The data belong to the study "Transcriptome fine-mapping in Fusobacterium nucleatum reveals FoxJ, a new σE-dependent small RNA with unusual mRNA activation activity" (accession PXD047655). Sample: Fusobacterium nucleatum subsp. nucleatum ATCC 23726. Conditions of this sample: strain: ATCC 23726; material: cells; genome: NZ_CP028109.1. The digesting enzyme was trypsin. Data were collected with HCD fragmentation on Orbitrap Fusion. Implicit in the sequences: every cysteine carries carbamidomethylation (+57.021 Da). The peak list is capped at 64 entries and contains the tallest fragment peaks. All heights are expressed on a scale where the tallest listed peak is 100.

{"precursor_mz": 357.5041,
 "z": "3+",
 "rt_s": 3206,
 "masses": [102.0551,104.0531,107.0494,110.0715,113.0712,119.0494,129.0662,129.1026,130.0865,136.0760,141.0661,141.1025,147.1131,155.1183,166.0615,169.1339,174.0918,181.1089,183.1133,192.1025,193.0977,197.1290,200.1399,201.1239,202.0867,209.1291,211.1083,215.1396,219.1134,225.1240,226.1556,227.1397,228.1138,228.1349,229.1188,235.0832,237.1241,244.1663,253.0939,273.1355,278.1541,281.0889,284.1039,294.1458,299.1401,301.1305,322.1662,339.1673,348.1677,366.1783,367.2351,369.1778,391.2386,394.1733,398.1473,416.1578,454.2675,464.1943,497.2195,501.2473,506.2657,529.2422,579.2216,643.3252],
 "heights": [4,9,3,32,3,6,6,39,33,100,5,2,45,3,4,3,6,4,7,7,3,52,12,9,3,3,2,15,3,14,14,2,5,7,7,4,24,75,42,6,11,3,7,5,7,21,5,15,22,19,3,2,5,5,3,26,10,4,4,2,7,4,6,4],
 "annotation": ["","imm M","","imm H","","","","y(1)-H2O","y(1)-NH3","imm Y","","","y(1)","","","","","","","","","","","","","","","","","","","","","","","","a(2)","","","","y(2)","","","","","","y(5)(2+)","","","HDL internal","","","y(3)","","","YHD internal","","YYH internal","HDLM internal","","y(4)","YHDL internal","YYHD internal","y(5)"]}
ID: TYYHDLMK
Confidence: 0.99
Competing matches: none in contention
Protein match: Polyribonucleotide nucleotidyltransferase (pnp, Q8RIA1); Location: 308-315; Taxon: Fusobacterium nucleatum; Precursor neutral mass: 1069.490 Da; Stretches of unproven order: T1-Y3